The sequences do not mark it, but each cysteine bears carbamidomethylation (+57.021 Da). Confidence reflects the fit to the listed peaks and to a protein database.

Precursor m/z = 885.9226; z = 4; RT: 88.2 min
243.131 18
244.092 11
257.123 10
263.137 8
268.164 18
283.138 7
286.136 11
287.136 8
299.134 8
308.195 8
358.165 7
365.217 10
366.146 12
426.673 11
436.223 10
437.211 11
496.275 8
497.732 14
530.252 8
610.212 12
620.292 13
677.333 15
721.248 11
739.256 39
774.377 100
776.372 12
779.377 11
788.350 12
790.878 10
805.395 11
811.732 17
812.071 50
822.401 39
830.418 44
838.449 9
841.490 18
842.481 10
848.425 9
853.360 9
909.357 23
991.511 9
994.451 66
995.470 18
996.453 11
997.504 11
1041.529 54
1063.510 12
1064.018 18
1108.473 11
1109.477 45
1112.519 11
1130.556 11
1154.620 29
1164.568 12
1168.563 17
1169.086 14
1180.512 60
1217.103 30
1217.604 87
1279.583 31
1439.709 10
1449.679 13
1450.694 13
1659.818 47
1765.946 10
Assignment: M[Oxidation]AFEDELGAQPPLGFFDPLGLVADGDQEKFDR 0.90
Calculated monoisotopic mass: 3539.6555 Da; Mass error: +1.6 ppm; Bond coverage: 15 of 31; Precursor neutral mass: 3539.661 Da; Termini: one end was not made by the enzyme; Order taken from the database: M1-F3, E4-D5, L7-G8, A9-Q10, P12-L13, G14-D17, P18-L19, G20-L21, G25-D26, Q27-K29, F30-R32
Fragment annotation: 994.45 -> y8; 1180.51 -> y10; 1659.82 -> y15; 1109.48 -> y9; 830.42 -> y15^2+; 822.40 -> y6; 739.26 -> b6; 1279.58 -> y11; 1217.10 -> y22^2+; 909.36 -> b8; 268.16 -> int(PLG); 1064.02 -> y19^2+ iso1; 243.13 -> int(EL); 811.73 -> y22^3+; 1168.56 -> y21^2+; 497.73 -> y8^2+; 1450.69 -> y13 iso1; 1449.68 -> y13; 610.21 -> b5; 366.15 -> b3; 1063.51 -> y19^2+; 286.14 -> int(VAD); 1108.47 -> b10; 437.21 -> y3; 244.09 -> int(DQ); 721.25 -> b6-H2O; 779.38 -> y21^3+; 257.12 -> int(GAQ); 365.22 -> int(PPLG); 308.20 -> int(PPL)

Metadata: The specimen is from Phaeodactylum tricornutum. Sample conditions: material: cells. The protease here was trypsin. The peptides were measured on Q Exactive Plus.